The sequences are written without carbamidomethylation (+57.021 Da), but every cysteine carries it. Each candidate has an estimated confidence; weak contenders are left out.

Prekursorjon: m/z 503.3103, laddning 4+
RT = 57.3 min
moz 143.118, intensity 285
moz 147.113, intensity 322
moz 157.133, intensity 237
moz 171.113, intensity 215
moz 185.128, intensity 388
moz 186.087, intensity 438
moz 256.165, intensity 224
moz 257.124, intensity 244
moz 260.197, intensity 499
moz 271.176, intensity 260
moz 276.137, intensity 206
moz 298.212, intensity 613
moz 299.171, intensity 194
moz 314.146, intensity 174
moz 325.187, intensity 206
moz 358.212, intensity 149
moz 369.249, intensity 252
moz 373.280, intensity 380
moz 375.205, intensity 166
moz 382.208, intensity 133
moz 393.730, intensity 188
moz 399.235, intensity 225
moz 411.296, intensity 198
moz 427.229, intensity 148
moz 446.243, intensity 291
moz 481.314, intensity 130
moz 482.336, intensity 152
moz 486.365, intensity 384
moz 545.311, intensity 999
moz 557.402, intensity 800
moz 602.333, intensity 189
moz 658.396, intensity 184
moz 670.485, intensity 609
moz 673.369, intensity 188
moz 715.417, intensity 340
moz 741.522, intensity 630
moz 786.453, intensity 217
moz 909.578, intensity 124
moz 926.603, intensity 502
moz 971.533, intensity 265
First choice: M[Oxidation]KVAVIGAAGGIGQALALLLK
Est. probability: 99%
Modifications: oxidation on M1 | Molecular formula: C91H164N24O24S | Monoisotopic mass: 2009.2071 Da | Precursor mass error: +2.5 ppm | Backbone bonds with an ion: 16 of 20 | Protein: Malate dehydrogenase (mdh, B6EL39) | Taxon: Aliivibrio salmonicida | Neutral mass: 2009.212 Da
Fragment annotation: 143.118 -> internal-VA-CO, 147.113 -> y1, 157.133 -> internal-AL-CO, 171.113 -> internal-VA, 185.128 -> internal-AL, 186.087 -> internal-GQ, 256.165 -> internal-ALA, 257.124 -> internal-GQA, 260.197 -> y2, 276.137 -> b2, 298.212 -> internal-LAL, 299.171 -> internal-IGQ, 358.212 -> b7(2+), 369.249 -> internal-ALAL, 373.280 -> y3, 375.205 -> b3, 393.730 -> b8(2+), 411.296 -> internal-LALL, 446.243 -> b4, 481.314 -> b5-CH4SO, 486.365 -> y4, 545.311 -> b5, 557.402 -> y5, 658.396 -> b6, 670.485 -> y6, 715.417 -> b7, 741.522 -> y7, 786.453 -> b8, 909.578 -> y9-NH3, 926.603 -> y9, 971.533 -> b11

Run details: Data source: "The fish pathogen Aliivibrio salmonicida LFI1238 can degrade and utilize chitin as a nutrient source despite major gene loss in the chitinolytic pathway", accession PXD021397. The material is from Aliivibrio salmonicida LFI1238. The study tests whether the fish pathogen Aliivibrio salmonicida LFI1238 can degrade and use chitin despite gene decay in its chitinolytic pathway. Proteomics was done on cultures grown on beta-chitin as the sole carbon source, split into supernatant, cell pellet and substrate-bound fractions, to detect the chitinase and lytic polysaccharide monooxygenases. The sample: strain: LFI1238; medium: minimal medium with 1% beta-chitin as sole carbon source; time: mid-exponential phase. The peptides come from proteins digested with trypsin. Acquisition: HCD on Q Exactive.